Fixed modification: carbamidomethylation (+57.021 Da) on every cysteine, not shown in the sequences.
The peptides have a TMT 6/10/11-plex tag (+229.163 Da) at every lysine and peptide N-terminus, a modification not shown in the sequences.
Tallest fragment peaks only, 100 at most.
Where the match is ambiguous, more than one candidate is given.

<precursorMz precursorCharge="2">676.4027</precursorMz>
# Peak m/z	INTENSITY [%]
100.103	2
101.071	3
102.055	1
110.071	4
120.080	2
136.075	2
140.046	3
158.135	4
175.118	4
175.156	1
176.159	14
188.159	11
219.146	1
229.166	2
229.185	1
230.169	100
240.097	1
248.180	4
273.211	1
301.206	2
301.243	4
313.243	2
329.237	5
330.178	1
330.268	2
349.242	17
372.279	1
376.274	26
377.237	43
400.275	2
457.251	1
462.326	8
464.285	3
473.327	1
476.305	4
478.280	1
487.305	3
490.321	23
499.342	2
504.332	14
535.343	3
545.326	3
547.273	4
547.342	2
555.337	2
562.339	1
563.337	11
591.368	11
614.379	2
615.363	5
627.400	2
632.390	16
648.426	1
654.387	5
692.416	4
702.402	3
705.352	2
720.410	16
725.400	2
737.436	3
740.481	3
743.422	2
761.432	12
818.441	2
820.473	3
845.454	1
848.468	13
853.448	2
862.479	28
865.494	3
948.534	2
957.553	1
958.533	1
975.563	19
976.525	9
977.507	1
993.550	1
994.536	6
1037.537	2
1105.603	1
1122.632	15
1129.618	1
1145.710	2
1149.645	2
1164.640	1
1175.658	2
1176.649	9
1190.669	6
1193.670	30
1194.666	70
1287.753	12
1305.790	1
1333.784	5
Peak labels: 376.27 = y1 +K; 504.33 = y2 +Q; 632.39 = y3 +Q; 761.43 = y4 +E; 862.48 = y5 +T; 975.56 = y6 +I; 377.24 = b1 +F; 490.32 = b2 +I; 591.37 = b3 +T; 720.41 = b4 +E; 848.47 = b5 +Q; 976.53 = b6 +Q; 487.31 = y2-NH3; 614.38 = y3-H2O; 615.36 = y3-NH3; 743.42 = y4-H2O; 845.45 = y5-NH3; 957.55 = y6-H2O; 702.40 = b4-H2O; 349.24 = a1; 462.33 = a2; 692.42 = a4; 820.47 = a5; 948.53 = a6; 101.07 = Imm-Q; 102.06 = Imm-E; 120.08 = Imm-F; 230.17 = whole tag
Assignment: FITEQQK
How sure: high
Chemical formula: C56[13C]8H104N12[15N]2O17
Error: -0.3 ppm
Species: Nematostella vectensis
Observed mass: 1350.791 Da

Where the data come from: Sample from Nematostella vectensis. Proteins were proteolysed with trypsin. Instrument = Q Exactive.